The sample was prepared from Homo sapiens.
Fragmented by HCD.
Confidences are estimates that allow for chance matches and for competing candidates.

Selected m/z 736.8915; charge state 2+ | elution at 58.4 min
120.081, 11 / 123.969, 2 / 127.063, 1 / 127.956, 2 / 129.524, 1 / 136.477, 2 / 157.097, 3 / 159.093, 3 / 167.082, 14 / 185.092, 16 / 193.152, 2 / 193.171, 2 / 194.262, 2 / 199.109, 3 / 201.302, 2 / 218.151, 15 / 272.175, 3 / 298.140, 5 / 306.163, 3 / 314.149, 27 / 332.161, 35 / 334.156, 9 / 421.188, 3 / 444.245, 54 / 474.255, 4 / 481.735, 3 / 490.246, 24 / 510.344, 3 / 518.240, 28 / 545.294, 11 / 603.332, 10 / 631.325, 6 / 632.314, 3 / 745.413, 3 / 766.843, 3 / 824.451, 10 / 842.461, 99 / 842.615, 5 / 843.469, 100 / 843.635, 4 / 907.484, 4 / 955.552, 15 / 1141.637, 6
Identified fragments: y2 +AK at 218.15, y4 +PE at 444.25, y5 +T at 545.29, y7 +SL at 745.41, y8 +P at 842.46, y9 +I at 955.55, y10 +W at 1141.64, b2 +PS at 185.09, b3 +F at 332.16, b4 +W at 518.24, b5 +I at 631.33, y8-H2O at 824.45, b2-H2O at 167.08, b3-H2O at 314.15, a2 at 157.10, a4 at 490.25, a5 at 603.33, int. TP at 199.11, int. PEA at 298.14, int. FW-CO at 306.16, int. FW at 334.16, int. SFW at 421.19, immonium F at 120.08, immonium W at 159.09, y8 isotope at 843.47
Proposed sequence: PSFWIPSLTPEAK
Chance of being right: 99%
Modifications: none
Chemical formula: C71H105N15O19
Calculated monoisotopic mass: 1471.7711 Da
Mass error: -1.8 ppm
Matched intensity: 92%
Bonds covered: 8 of 12
Species: Homo sapiens
Precursor neutral mass: 1471.768 Da